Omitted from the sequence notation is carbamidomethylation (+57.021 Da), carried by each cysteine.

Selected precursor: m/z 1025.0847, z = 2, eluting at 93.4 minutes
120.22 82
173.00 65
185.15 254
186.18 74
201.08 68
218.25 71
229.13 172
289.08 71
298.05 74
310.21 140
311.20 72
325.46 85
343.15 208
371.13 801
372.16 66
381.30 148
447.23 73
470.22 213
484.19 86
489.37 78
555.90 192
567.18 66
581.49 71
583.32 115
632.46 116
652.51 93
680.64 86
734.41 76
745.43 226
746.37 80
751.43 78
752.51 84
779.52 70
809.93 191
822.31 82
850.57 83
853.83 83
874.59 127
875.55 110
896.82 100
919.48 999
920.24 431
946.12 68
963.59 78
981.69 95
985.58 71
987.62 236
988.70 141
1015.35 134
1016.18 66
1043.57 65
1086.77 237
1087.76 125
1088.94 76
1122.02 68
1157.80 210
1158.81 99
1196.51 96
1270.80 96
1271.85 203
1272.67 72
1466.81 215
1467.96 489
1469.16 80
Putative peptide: VIPSGEPVLAVLELNAGTAAK
Estimated probability: 0.99
Elemental formula: C92H157N23O29 | Share of listed intensity explained: 42% | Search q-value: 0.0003
Peak assignments:
| m/z | ion |
|---|---|
| 218.25 | y2 |
| 289.08 | y3 |
| 447.23 | y5 |
| 632.46 | y7 |
| 745.43 | y8 |
| 987.62 | y10 |
| 1086.77 | y11 |
| 1270.80 | y13 |
| 1466.81 | y15 |
| 919.48 | y19++ |
| 310.21 | b3 |
| 583.32 | b6 |
| 680.64 | b7 |
| 779.52 | b8 |
| 963.59 | b10 |
| 201.08 | y2-NH3 |
| 185.15 | a2 |
| 652.51 | a7 |
| 751.43 | a8 |
| 874.59 | y9 or b9-H2O |
| 1157.80 | y12 or b12-H2O |
| 746.37 | y8 isotope |
| 988.70 | y10 isotope |
| 1087.76 | y11 isotope |

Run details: The sample was prepared from Methylorubrum extorquens PA1. Sample conditions: strain: PA1; material: bacterial cells. Proteins were digested with trypsin. Spectra were recorded on Orbitrap Fusion using HCD fragmentation. Expect fragment mass errors of up to 0.5 m/z.